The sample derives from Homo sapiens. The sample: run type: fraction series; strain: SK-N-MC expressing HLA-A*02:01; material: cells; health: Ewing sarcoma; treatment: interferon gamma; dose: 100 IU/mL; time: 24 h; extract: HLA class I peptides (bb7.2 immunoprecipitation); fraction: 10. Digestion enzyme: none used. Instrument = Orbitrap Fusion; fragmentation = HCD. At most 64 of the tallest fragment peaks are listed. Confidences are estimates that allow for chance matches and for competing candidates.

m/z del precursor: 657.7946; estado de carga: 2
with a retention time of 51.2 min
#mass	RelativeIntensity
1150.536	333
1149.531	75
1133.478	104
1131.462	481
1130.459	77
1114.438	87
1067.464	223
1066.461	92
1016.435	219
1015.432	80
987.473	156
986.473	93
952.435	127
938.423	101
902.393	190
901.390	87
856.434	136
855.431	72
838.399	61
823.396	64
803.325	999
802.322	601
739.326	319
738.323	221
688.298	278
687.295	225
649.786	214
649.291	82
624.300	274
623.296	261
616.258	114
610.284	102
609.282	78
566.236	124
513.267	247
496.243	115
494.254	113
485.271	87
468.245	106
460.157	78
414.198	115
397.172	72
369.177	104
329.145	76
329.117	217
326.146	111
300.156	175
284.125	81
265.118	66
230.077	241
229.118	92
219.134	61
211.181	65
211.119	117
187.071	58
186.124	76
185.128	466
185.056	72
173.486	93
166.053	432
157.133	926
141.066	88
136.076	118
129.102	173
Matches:
* ALDNVDARMYM[+15.9949] (confidence 0.99)
PTMs: oxidation on M11 | Molecular formula: C54H87N15O19S2 | Precursor error: +0.2 ppm | Intensity explained: 46% | Cleavages seen: 9 of 10 | Protein's organism: Homo sapiens | Observed mass: 1313.575 Da | Stretches of unproven order: A1-L2
Assigned peaks: immonium Y at 136.076; a(2) at 157.133; y(1) at 166.053; b(2) at 185.128; y(2)-CH4SO at 265.118; b(3) at 300.156; y(2) at 329.117; int. DNV at 329.145; b(4)-NH3 at 397.172; b(4) at 414.198; y(3) at 460.157; a(5) at 485.271; b(5)-NH3 at 496.243; b(5) at 513.267; b(6)-H2O at 610.284; y(4) at 616.258; y(5)-CH4SO at 623.296; y(5) at 687.295; y(6)-CH4SO at 738.323; y(6) at 802.322; b(8)-NH3 at 838.399; b(8) at 855.431; y(7) at 901.390; b(9) at 986.473; y(8) at 1015.432; y(9)-CH4SO at 1066.461; y(9) at 1130.459; b(10) at 1149.531